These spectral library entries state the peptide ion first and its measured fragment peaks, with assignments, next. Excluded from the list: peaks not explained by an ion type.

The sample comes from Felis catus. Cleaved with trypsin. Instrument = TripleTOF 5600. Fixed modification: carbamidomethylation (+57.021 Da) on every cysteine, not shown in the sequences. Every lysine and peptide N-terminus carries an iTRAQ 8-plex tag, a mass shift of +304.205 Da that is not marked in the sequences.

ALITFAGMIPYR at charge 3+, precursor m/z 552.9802
104.053 [0.065] "imm. M"
136.077 [0.071] "imm. Y"
158.091 [0.070] "y(1)-NH3"
175.118 [0.254] "y(1)"
219.111 [0.058] "FA internal"
221.127 [0.165] "TF-CO internal"
249.124 [0.061] "TF internal"
260.106 [0.042] "AGM internal"
261.124 [0.123] "PY internal"
305.212 [0.051] "intact tag"
321.151 [0.123] "y(2)-NH3"
338.185 [0.054] "y(2)"
348.251 [0.048] "a(1)"
376.247 [1.000] "b(1)"
418.204 [0.366] "y(3)-NH3"
435.237 [0.364] "y(3)"
461.340 [0.171] "a(2)"
489.332 [0.941] "b(2)"
531.294 [0.054] "y(4)-NH3"
548.326 [0.052] "y(4)"
602.410 [0.281] "b(3)"
679.352 [0.078] "y(5)"
685.463 [0.193] "b(4)-H2O"
703.453 [0.120] "b(4)"
736.383 [0.654] "y(6)"
807.419 [0.219] "y(7)"
850.519 [0.037] "b(5)"
954.481 [0.116] "y(8)"
978.597 [0.051] "b(7)"
ID confidence: 99%

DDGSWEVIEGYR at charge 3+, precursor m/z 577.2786
136.074 [0.579] "imm. Y"
158.092 [0.345] "y(1)-NH3"
159.090 [1.000] "imm. W"
175.117 [0.640] "y(1)"
300.153 [0.113] "IEG internal"
395.201 [0.397] "y(3)"
420.238 [0.929] "b(1)"
507.224 [0.106] "y(4)-NH3"
524.250 [0.267] "y(4)"
535.264 [0.433] "b(2)"
574.288 [0.125] "b(3)-H2O"
592.292 [0.243] "b(3)"
637.338 [0.428] "y(5)"
661.317 [0.212] "b(4)-H2O"
679.317 [0.496] "b(4)"
736.405 [0.564] "y(6)"
847.430 [0.083] "y(7)-H2O"
865.389 [0.125] "b(5)"
865.415 [0.144] "p^2"
865.448 [0.250] "y(7)"
994.452 [0.144] "b(6)"
1051.514 [0.087] "y(8)"
ID confidence: 99%

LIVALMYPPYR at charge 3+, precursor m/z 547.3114
136.076 [0.304] "imm. Y"
158.090 [0.228] "y(1)-NH3"
175.121 [0.847] "y(1)"
305.215 [0.326] "intact tag"
390.309 [0.152] "a(1)"
418.297 [1.000] "b(1)"
435.232 [0.252] "y(3)"
503.386 [0.191] "a(2)"
515.256 [0.190] "y(4)-NH3"
531.379 [0.750] "b(2)"
532.289 [0.736] "y(4)"
630.448 [0.152] "b(3)"
695.364 [0.272] "y(5)"
701.500 [0.669] "b(4)"
ID confidence: 99%